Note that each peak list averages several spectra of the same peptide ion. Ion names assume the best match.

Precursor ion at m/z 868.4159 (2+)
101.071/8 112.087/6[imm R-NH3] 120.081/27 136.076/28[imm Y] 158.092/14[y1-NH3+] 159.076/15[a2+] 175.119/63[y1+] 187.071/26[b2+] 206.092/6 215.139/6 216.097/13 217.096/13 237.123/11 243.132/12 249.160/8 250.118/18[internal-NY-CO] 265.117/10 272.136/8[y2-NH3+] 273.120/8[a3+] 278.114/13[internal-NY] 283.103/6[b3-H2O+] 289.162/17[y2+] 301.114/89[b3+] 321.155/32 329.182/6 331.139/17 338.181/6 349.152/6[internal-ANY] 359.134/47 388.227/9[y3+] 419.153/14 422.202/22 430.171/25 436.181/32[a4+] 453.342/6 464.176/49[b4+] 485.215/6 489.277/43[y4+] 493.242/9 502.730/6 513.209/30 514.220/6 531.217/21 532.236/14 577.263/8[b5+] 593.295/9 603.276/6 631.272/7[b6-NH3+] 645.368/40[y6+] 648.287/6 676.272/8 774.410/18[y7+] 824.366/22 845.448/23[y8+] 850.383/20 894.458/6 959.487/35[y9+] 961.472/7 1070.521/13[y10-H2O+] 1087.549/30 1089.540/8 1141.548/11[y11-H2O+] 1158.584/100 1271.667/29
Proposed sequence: DANYIAQ[Deamidated]NAEGVTVNR
Reliability: moderate
Not ruled out: DAN[Deamidated]YIAQNAEGVTVNR - very low
Positional isomers that this scan does not fully resolve.
Protein: Formate dehydrogenase-O major subunit (fdoG, P32176); Location: 142-157; Organism: Escherichia coli

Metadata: The biological source of the sample is Escherichia coli. Fragmented using HCD.